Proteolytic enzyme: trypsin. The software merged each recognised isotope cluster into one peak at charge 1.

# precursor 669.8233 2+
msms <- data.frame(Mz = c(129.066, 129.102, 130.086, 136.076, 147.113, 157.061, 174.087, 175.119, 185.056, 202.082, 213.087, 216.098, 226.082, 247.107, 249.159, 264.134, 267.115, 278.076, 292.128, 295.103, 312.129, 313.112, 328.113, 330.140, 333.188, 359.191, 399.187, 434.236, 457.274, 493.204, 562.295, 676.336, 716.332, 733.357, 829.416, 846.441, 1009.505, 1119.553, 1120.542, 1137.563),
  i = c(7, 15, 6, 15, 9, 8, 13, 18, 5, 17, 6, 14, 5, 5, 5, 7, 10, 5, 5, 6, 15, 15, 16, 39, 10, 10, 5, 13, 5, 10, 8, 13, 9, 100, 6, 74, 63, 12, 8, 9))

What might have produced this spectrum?
1. NSQYLGNQTGTR: 0.99

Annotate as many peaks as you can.
y7 at 733.357; y8 at 846.441; y9 at 1009.505; b3 at 330.140; y1 at 175.119; b2 at 202.082; b3-H2O at 312.129; b3-NH3 at 313.112; Y immonium at 136.076; int(SQ) at 216.098; a2 at 174.087; y6 at 676.336; y4 at 434.236; y10-H2O at 1119.553; b4 at 493.204; y3 at 333.188; y7-NH3 at 716.332; y10 at 1137.563; y5 at 562.295; y10-NH3 at 1120.542; int(QY-CO) at 264.134; y8-NH3 at 829.416; int(QY) at 292.128; b2-NH3 at 185.056